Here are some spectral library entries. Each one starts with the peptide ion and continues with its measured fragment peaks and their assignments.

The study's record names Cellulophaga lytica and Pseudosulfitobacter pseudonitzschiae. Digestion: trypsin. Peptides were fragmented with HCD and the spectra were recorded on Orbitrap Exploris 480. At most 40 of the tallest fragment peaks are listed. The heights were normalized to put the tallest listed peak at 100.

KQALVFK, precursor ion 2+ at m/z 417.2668
129.102 (100) <y1-H2O>
147.113 (56) <y1>
573.286 (54)
104.053 (39)
705.430 (34) <y6>
572.283 (34)
294.182 (32) <y2>
408.754 (31) <parent-NH3++>
130.086 (30) <y1-NH3>
577.371 (29) <y5>
400.199 (29)
120.081 (27) <immonium F>
360.208 (27)
175.119 (21)
136.076 (20)
622.359 (18)
365.203 (17)
684.318 (17)
688.409 (16) <y6-NH3>
701.342 (16)
632.365 (14)
540.352 (14) <b5>
215.139 (14)
551.320 (13)
149.074 (13)
199.181 (13)
393.252 (12) <y3>
201.123 (11)
687.422 (11) <b6>
313.186 (11) <internal QAL>
476.275 (11)
240.134 (10) <b2-NH3>
503.253 (10)
589.367 (10)
377.206 (10)
523.327 (10) <b5-NH3>
371.229 (9)
795.409 (9)
183.149 (9)
623.315 (9)
Confidence: very high